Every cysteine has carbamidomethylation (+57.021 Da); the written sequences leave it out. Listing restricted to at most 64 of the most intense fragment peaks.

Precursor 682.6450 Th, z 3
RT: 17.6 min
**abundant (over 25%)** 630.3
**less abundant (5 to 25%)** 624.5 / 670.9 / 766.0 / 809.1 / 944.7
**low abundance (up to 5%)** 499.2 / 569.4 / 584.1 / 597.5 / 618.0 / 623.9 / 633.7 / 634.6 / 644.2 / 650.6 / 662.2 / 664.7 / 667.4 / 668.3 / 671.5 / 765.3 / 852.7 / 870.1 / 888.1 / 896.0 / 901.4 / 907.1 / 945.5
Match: GTPSSSPVSPQES(ph)PKHESK
Match confidence: 60%
Competing matches: GTPSSSPVS(ph)PQESPKHESK, 20%; GTPSSSPVSPQESPKHES(ph)K, 15%
Precursor neutral mass: 2044.913 Da
Peak assignments for the first candidate:
y10 2+: 623.9
y17 3+: 630.3
y11 2+: 667.4
y14 2+: 809.1
y17 2+: 944.7

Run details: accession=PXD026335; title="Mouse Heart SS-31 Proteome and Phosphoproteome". The specimen is from Mus musculus. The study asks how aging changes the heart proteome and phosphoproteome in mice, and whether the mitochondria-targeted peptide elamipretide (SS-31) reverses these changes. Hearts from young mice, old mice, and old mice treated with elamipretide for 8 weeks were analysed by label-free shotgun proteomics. Sample details: material: heart; extract: phosphopeptide enrichment (Fe-IMAC); method: LTQ Orbitrap Velos, CID ion trap MS/MS. The protein sample was treated with trypsin for digestion. Fragmented by CID. Fragments were measured at unit resolution, so match them within 0.5 m/z.